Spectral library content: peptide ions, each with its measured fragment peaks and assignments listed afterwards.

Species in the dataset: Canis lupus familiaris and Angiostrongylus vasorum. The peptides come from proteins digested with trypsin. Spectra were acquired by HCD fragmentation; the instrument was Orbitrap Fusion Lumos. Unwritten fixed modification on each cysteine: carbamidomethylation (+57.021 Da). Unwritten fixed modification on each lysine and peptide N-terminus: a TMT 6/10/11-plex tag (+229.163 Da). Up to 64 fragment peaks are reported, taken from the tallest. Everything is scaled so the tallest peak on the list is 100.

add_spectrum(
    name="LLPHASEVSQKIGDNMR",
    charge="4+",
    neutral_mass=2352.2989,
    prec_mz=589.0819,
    mz=[110.071, 175.118, 178.281, 207.124, 217.081, 230.170, 235.118, 270.108, 277.199, 315.259, 323.733, 331.730, 343.254, 345.728, 381.246, 403.175, 415.757, 420.201, 424.762, 428.342, 455.334, 456.337, 475.286, 480.278, 489.283, 509.400, 531.799, 553.390, 584.578, 584.828, 587.316, 592.249, 595.828, 600.978, 639.344, 662.453, 688.878, 690.448, 705.333, 744.393, 753.399, 787.909, 796.413, 796.915, 823.427, 832.433, 858.487, 888.495, 900.962, 949.490, 959.533, 1062.588, 1120.554, 1173.626, 1244.663, 1260.654, 1277.678, 1434.695, 1435.696, 1437.703, 1438.703, 1506.730, 1508.741, 1509.739],
    intensity=[11, 7, 5, 3, 2, 11, 3, 2, 4, 4, 4, 22, 16, 34, 11, 2, 7, 19, 10, 3, 5, 100, 4, 9, 7, 3, 4, 21, 5, 3, 3, 8, 6, 3, 22, 2, 18, 6, 7, 3, 14, 5, 3, 63, 8, 56, 3, 2, 6, 2, 3, 2, 2, 6, 3, 2, 5, 3, 6, 4, 4, 6, 4, 4],
    assignment=["imm H", "y1", "", "int PH-CO", "int SE", "intact tag", "int PH", "", "", "a1", "", "", "b1", "b4++", "b5++", "y3-NH3", "b6-H2O++", "y3", "b6++", "a2", "", "b2", "", "b7-H2O++", "b7++", "", "y7++", "b3", "precursor-H2O++++", "precursor-NH3++++", "y8-NH3++", "y5", "y8++", "y14+++", "y9++", "a4", "y10++", "b4", "y6", "y11-H2O++", "y11++", "y12-H2O++", "", "y12++", "y13-H2O++", "y13++", "", "", "y14++", "y15++", "", "y7", "", "y8-NH3", "", "y9-NH3", "y9", "", "", "", "", "", "", ""]
)
Match probability: 0.99